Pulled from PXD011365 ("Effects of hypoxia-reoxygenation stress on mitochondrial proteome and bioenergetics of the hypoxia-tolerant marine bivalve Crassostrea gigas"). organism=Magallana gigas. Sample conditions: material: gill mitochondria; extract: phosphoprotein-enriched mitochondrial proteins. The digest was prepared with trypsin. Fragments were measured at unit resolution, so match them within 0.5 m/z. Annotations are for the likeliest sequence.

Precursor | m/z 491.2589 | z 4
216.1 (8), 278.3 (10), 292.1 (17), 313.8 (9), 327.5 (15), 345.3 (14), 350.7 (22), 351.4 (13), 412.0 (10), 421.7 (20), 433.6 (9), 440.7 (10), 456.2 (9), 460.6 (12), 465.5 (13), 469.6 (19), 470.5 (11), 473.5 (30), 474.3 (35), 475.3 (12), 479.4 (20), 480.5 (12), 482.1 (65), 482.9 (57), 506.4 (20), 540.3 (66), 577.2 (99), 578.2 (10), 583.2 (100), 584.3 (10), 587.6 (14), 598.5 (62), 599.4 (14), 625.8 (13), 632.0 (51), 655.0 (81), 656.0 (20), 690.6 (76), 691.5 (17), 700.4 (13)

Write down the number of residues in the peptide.
The peptide has 18 residues.

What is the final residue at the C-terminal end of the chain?
Residue: arginine (R).

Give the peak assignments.
b5 or y16^3 (583.2), y12^2 (655.0), y13^2 (690.6), y15^3 or b15^3 (540.3), y11^2 (598.5), b12^2 (632.0), y4 (474.3), y3 or b3 (345.3), y6 (700.4), y4 M+1 (475.3), b2 (216.1)

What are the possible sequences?
  SKETHALGRPGQPEEVAR 0.99